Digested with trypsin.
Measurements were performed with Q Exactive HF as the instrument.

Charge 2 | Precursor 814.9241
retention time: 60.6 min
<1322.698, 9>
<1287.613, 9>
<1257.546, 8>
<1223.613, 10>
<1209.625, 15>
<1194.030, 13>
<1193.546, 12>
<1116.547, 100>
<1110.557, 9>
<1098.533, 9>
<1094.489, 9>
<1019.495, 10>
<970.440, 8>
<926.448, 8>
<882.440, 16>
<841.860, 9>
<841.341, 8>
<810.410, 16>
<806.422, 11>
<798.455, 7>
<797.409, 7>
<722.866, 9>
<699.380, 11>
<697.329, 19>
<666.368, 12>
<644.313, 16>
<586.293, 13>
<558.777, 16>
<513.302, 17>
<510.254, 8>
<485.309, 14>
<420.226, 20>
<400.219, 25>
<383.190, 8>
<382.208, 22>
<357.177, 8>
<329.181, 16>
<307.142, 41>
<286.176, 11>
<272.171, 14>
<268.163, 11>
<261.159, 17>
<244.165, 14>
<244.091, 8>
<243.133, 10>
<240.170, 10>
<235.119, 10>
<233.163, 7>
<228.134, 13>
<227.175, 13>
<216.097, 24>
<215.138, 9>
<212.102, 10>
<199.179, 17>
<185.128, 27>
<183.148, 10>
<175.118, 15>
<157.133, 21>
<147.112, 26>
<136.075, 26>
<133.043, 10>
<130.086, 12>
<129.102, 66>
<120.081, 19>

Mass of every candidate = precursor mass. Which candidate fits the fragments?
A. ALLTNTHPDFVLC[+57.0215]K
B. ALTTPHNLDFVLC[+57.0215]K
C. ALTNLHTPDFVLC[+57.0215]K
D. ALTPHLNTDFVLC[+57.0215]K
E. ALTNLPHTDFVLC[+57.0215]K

ALTNLPHTDFVLC[+57.0215]K, labeled E. Matched b and y fragment ions: 12 for A, 10 for B, 14 for C, 11 for D and 17 for E.

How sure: 0.99
Annotated peaks:
- immonium F, 120.08
- y1-18, 129.10
- y1-17, 130.09
- immonium C(cam), 133.04
- y1, 147.11
- a2, 157.13
- b2, 185.13
- int(LT), 215.14
- int(TN), 216.10
- int(NL), 228.13
- int(PH), 235.12
- b3-18, 268.16
- b3, 286.18
- y2, 307.14
- int(LTN), 329.18
- b4-18, 382.21
- b4-17, 383.19
- b4, 400.22
- y3, 420.23
- a5, 485.31
- y8^2+, 510.25
- b5, 513.30
- y9^2+, 558.78
- y5, 666.37
- int(PHTDFV), 697.33
- y12^2+, 722.87
- y7, 882.44
- y8, 1019.50
- y9-18, 1098.53
- b10, 1110.56
- y9, 1116.55
- b11, 1209.63
- b12, 1322.70